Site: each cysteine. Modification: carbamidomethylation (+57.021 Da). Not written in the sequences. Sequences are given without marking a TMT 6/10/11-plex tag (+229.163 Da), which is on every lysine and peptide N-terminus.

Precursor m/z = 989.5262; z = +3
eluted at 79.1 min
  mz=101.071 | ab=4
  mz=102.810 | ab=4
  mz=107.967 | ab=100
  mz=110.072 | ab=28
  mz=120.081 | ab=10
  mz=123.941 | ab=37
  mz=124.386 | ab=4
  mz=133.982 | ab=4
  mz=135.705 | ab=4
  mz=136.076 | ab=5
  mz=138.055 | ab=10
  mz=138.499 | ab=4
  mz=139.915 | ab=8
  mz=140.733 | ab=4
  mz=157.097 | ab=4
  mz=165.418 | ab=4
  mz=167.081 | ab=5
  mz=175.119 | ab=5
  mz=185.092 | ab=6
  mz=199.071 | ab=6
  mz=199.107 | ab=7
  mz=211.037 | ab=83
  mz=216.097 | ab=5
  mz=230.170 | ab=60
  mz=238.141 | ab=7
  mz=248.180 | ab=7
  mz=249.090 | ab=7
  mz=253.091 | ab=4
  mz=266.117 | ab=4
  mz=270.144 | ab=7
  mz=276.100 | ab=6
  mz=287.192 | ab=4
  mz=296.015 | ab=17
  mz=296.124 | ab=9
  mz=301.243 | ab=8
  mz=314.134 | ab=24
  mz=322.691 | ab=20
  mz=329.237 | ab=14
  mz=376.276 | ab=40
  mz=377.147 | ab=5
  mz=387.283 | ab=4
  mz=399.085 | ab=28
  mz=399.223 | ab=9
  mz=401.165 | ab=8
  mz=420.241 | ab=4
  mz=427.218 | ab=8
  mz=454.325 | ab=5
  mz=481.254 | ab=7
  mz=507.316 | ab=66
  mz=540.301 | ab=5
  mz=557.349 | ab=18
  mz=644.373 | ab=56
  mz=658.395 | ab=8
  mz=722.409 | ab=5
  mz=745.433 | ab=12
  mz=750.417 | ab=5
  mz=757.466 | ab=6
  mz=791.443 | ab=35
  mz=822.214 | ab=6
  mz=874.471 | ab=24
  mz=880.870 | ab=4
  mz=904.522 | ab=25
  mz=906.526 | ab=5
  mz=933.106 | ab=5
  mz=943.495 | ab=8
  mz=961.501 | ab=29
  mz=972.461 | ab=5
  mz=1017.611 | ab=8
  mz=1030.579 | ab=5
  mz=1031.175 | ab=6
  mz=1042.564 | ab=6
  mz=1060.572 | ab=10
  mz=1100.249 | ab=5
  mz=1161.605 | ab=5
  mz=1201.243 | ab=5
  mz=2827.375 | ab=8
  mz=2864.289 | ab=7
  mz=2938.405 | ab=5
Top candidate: VLDTSESVTM(+15.99)QSPTDILLFHMK (95%) or VLDTSESVTMQSP(+15.99)TDILLFHMK (5%)
Positional isomers that this scan does not fully resolve.
Formula: C125[13C]8H218N28[15N]2O41S2
Theoretical neutral mass: 2965.5546 Da
Error: +0.7 ppm
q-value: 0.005
From protein: Collagen alpha-2(VI) chain (COL6A2, P12110)
Location: 50-71
Precursor neutral mass: 2965.557 Da
Termini: one end was not made by the enzyme
Stretches of unproven order: L2-D3, T9-S12, P13-I16
Labelled peaks under the best match:
* 507.316 = y2
* 230.170 = whole tag
* 644.373 = y3
* 376.276 = y1
* 791.443 = y4
* 961.501 = b7
* 110.072 = H immonium
* 904.522 = y5
* 874.471 = b6
* 314.134 = int. PTD
* 322.691 = y3²⁺
* 557.349 = b3
* 329.237 = b1
* 745.433 = b5
* 120.081 = F immonium
* 1060.572 = b8
* 296.124 = int. PTD-H2O
* 1017.611 = y6
* 401.165 = int. SPTD
* 301.243 = a1
* 427.218 = int. PTDI
* 943.495 = b7-H2O
* 658.395 = b4
* 199.107 = int. PT
* 249.090 = int. TM(+15.99)
* 1042.564 = b8-H2O
* 276.100 = int. M(+15.99)Q
* 185.092 = int. SP
* 167.081 = int. SP-H2O
* 377.147 = int. TM(+15.99)Q
* 216.097 = int. QS
* 722.409 = y10²⁺
* 540.301 = int. PTDIL
* 157.097 = int. SP-CO
* 101.071 = Q immonium

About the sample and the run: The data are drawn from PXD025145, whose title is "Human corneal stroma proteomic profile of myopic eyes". The biological material was derived from Homo sapiens. Conditions of this sample: run type: fraction series; material: corneal stroma tissue (surgical lenticule); clinical group: myopia; tmt channels: low myopia (3 pools) and high myopia (3 pools); fraction: fraction 11. Proteolysis was carried out with trypsin. The fragmentation method was HCD, and the measurements were made on Q Exactive.